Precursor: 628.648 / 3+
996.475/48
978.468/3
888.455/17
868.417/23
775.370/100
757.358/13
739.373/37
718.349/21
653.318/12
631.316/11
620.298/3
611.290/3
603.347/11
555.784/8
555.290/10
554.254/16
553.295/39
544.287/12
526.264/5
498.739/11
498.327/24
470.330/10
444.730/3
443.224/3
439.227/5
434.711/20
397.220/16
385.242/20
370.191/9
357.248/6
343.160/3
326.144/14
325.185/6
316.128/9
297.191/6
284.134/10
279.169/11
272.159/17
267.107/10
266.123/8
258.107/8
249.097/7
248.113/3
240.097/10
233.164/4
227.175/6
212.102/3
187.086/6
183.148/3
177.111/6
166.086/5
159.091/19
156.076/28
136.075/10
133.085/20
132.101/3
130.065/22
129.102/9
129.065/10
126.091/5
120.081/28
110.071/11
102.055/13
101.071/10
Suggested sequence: [Acetyl]-GDKPIWEQIGSSFIQH
P(correct): 99%
Chemical formula: C86H126N22O26
Calculated monoisotopic mass: 1882.9214 Da
Bonds covered: 12 of 15
Species: Homo sapiens
Precursor neutral mass: 1882.922 Da
Order taken from the database: G1-K3, P4-I5
Fragment annotation: 101.071: imm(Q) | 102.055: imm(E) | 110.071: imm(H) | 120.081: imm(F) | 156.076: y1+ | 159.091: imm(W) | 240.097: internal EQ-H2O | 258.107: internal EQ | 266.123: y2-H2O+ | 267.107: y2-NH3+ | 284.134: y2+ | 316.128: internal WE | 343.160: b3+ | 370.191: b6++ | 397.220: y3+ | 434.711: b7++ | 444.730: y8++ | 498.739: b8++ | 526.264: internal PIWE | 544.287: y4+ | 553.295: b5+ | 631.316: y5+ | 718.349: y6+ | 739.373: b6+ | 757.358: y7-H2O+ | 775.370: y7+ | 868.417: b7+ | 888.455: y8+ | 978.468: b8-H2O+ | 996.475: b8+

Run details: The sample was taken from Homo sapiens. Sample details: material: urine. Precursor fragmentation: HCD.